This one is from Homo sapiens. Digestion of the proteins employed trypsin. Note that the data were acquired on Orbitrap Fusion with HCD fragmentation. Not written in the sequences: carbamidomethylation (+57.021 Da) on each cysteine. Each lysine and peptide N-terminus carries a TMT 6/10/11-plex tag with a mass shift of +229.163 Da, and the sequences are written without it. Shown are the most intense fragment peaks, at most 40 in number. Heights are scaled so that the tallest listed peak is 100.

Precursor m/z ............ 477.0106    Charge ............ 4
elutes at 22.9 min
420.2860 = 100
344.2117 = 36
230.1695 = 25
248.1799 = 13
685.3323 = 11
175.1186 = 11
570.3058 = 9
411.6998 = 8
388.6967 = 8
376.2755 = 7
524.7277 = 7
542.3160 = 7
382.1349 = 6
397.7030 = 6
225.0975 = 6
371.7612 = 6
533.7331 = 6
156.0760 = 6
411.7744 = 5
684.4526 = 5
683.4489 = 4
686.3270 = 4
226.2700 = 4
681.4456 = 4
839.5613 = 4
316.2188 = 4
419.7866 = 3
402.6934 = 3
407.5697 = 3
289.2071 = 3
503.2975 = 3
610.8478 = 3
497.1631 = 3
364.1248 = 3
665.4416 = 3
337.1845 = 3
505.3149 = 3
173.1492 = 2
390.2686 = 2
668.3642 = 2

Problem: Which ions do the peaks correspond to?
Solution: {"175.1186": "y1 +R", "371.7612": "y4^2+ +PLK", "839.5613": "y5 +P", "420.2860": "y5^2+", "542.3160": "y7^2+ +ED", "610.8478": "y8^2+ +H", "407.5697": "y8^3+", "668.3642": "y9^2+ +N(+0.98)", "344.2117": "b1 +N", "570.3058": "b3 +PE", "685.3323": "b4 +N(+0.98)", "411.6998": "b5^2+ +H", "533.7331": "b7^2+ +ED", "411.7744": "y5-17^2+", "402.6934": "b5-18^2+", "524.7277": "b7-18^2+", "316.2188": "a1", "364.1248": "internal-EN(+0.98)H-18", "382.1349": "internal-EN(+0.98)H", "497.1631": "internal-N(+0.98)HED", "230.1695": "cleaved tag"}

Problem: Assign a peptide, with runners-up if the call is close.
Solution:
1) NPEN(+0.98)HEDPPLKR: very strong

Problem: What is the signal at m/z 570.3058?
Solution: The peak at m/z 570.3058 is b3: the first 3 residues (NPE), charge 1+.